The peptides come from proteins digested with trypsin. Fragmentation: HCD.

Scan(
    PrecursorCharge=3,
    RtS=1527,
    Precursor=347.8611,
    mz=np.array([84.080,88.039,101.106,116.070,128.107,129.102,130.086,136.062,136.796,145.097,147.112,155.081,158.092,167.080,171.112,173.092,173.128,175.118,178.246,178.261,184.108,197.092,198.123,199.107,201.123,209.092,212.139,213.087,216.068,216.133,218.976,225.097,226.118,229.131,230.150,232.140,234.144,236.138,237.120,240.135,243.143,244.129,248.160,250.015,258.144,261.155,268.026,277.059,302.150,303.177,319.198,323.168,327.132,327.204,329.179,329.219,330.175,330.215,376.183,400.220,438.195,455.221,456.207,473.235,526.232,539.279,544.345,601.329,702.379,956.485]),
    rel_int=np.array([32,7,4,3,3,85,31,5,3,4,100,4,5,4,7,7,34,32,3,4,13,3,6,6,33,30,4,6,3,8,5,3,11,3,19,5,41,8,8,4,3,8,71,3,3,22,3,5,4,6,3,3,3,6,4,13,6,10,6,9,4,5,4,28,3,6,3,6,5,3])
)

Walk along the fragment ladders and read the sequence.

Precursor m/z 347.8611 at 3+ works out to 1040.561 Da neutral mass.

y ladder, read from the C-terminal end, beginning with water plus a proton (19.018):
y1 147.112: +128.094 = K
y2 261.155: +114.043 = N
y3 376.183: +115.028 = D
y4 473.235: +97.052 = P
y5 601.329: +128.094 = K
y6 702.379: +101.050 = T
Beyond the last y ion, up to the whole peptide (MH+): 339.19 = residues left unassigned

Result: [339.19 Da]TKPDNK, incomplete where a mass is shown.

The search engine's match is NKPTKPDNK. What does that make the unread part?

NKP accounts for the 339.19 gap (calc. 339.191).
Peptide mass: 1040.561 Da (calculated).

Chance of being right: 0.99
Marked peaks: 84.080 imm. K-NH3; 88.039 imm. D; 101.106 imm. K; 129.102 y1-H2O; 130.086 y1-NH3; 147.112 y1; 226.118 b2-NH3; 237.120 y4 2+; 243.143 b2; 244.129 y2-NH3; 261.155 y2; 323.168 b3-NH3; 327.204 int(KPT); 376.183 y3; 400.220 y7 2+; 455.221 y4-H2O; 456.207 y4-NH3; 473.235 y4; 539.279 int(PTKPD); 601.329 y5; 702.379 y6